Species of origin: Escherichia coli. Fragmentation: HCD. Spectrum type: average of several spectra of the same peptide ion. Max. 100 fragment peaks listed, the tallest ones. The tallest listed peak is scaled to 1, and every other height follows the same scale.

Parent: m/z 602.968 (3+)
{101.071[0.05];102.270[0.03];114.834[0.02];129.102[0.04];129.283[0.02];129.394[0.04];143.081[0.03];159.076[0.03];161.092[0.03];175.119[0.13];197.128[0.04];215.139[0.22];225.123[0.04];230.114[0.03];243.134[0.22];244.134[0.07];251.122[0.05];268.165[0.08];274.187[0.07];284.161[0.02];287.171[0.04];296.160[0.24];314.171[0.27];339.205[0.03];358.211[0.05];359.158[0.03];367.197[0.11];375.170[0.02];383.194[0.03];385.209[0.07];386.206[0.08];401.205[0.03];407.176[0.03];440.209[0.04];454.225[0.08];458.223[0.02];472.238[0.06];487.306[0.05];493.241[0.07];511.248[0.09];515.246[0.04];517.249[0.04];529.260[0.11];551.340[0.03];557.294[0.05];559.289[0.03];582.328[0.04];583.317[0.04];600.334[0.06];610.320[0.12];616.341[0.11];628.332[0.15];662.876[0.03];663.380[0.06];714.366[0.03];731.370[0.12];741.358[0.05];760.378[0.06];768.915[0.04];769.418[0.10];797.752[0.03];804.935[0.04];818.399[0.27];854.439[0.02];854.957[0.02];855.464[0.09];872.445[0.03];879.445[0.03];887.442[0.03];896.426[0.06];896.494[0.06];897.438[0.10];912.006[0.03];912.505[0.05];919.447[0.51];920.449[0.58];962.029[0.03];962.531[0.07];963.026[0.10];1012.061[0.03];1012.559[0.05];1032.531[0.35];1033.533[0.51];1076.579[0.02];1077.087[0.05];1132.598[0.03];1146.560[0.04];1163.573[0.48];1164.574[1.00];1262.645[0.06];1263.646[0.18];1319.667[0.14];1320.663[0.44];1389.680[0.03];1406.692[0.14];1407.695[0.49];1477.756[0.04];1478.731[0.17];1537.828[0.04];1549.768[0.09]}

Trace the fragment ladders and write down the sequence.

The neutral mass is 1805.882 Da for the 3+ precursor at m/z 602.968.

Start at 19.018 (water plus a proton) and follow the y series from the C-terminus:
y1 175.119: +156.101 = R
y2 274.187: +99.068 = V
y? 616.341: +342.154 = residues left unassigned
y? 731.370: +115.029 = D
y? 818.399: +87.029 = S
y? 919.447: +101.048 = T
y? 1032.531: +113.084 = L/I
Final y -> MH+: 774.36 = residues left unassigned

b ions read from the N-terminal end; the starting point is a proton (1.007):
b2 243.134: +242.127 = a gap that could be E + L/I, or K + N
b3 314.171: +71.037 = A
b4 385.209: +71.038 = A
b5 472.238: +87.029 = S
b6 529.260: +57.022 = G
b7 628.332: +99.072 = V

Given the precursor mass, the b ion at 628.332 and the y ion at 1032.531 break bonds that are 147.03 apart: M(+15.99)

Partial sequence: [242.127]AASGVM[Oxidation]LTSD[342.154]VR. Each L may be isoleucine.

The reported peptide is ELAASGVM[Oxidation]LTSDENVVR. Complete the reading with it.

EL weighs 242.127, for the gap of 242.127.
ENV weighs 342.154, for the gap of 342.154.
Total: 1805.883 Da calculated, 1805.882 Da from the precursor.

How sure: secure
Peak assignments: 175.119 (y1+), 215.139 (a2+), 225.123 (b2-H2O+), 230.114 (int AAS), 243.134 (b2+), 244.134 (b2+ M+1), 274.187 (y2+), 296.160 (b3-H2O+), 314.171 (b3+), 367.197 (b4-H2O+), 385.209 (b4+), 454.225 (b5-H2O+), 472.238 (b5+), 511.248 (b6-H2O+), 529.260 (b6+), 600.334 (a7+), 610.320 (b7-H2O+), 616.341 (y5+), 628.332 (b7+), 731.370 (y6+), 818.399 (y7+), 919.447 (y8+), 920.449 (y8+ M+1), 1032.531 (y9+)